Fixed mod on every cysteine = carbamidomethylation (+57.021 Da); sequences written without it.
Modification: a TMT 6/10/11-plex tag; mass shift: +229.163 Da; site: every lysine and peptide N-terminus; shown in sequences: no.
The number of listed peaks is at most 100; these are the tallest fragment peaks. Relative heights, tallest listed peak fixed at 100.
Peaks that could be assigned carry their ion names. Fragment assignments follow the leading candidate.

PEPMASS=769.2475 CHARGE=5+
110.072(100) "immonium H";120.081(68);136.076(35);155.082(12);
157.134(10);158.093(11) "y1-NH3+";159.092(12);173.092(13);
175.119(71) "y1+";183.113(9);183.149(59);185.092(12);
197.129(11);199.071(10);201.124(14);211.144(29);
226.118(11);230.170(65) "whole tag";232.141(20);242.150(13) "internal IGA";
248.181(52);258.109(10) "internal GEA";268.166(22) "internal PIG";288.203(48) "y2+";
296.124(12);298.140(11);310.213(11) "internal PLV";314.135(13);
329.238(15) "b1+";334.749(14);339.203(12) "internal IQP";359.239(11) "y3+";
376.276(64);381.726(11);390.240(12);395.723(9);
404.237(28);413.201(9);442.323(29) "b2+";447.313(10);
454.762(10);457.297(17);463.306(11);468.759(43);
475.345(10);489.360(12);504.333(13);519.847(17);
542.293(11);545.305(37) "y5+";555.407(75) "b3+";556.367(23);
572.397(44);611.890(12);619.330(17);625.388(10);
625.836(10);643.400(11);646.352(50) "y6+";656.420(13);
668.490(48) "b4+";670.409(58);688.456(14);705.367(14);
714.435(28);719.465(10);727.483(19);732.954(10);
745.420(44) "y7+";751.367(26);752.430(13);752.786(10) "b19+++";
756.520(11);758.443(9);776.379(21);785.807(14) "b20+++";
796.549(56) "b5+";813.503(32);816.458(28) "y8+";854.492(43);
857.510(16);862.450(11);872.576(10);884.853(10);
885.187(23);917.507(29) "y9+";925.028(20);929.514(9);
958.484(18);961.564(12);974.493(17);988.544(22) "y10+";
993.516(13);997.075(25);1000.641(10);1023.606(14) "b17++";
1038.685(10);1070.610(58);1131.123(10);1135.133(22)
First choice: VLIIQPIGAIEQHGPHLPLVVDTAIATAVTGEALR
Est. probability: 0.99
Close rivals: n/a
Calculated monoisotopic mass: 3841.2032 Da | Precursor error: -0.6 ppm | Intensity explained: 37% | Observed mass: 3841.201 Da | Order taken from the database: P6-L17, P18-L19, V21-I25, G31-E32

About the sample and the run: Origin (species): Synechococcus elongatus PCC 7942 = FACHB-805. Recorded for this sample: strain: PCC 7942; method: TMT labelling, nanoLC-MS/MS Q Exactive HF-X, HCD DDA; mixed conditions: uninduced, 2 h induced, 4 h induced degron system (3 replicates each). Protein digestion was performed with trypsin.